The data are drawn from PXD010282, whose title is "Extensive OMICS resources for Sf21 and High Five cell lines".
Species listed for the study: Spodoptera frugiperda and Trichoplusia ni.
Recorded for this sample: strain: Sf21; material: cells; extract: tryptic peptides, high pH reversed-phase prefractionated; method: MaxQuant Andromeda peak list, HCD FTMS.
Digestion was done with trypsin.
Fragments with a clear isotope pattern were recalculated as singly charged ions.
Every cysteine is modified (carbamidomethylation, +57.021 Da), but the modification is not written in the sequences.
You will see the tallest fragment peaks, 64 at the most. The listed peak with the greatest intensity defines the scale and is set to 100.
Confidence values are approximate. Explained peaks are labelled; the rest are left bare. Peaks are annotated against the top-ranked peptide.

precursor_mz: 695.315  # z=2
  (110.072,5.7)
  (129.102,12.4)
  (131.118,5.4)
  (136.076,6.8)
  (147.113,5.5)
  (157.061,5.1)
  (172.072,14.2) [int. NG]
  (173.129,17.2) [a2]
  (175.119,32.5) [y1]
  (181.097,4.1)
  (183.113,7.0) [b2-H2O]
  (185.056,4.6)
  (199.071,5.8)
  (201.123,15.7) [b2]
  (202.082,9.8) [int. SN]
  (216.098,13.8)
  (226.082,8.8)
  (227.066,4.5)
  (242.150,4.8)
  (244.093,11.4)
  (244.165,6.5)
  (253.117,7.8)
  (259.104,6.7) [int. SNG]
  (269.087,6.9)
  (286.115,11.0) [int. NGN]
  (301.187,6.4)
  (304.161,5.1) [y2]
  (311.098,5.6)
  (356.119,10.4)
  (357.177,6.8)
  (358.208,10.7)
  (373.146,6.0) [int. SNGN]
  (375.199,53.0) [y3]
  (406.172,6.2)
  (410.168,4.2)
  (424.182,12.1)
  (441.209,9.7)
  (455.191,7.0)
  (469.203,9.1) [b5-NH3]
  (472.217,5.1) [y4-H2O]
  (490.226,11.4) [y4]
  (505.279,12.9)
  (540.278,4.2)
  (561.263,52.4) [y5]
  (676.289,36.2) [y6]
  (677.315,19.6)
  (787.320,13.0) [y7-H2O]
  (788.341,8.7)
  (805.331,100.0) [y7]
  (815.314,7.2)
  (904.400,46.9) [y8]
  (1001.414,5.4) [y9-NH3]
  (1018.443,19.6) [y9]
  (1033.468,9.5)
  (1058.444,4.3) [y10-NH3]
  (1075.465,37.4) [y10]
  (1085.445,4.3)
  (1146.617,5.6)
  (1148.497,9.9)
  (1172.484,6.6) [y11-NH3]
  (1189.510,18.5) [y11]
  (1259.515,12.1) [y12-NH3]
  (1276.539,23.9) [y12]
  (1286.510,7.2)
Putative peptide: ISNGNVEDADAER (0.99)
Modified residues: none
Share of listed intensity explained: 67%
Cleavages seen: 12 of 12
Measured neutral mass: 1388.615 Da
Residues the ladder does not order: none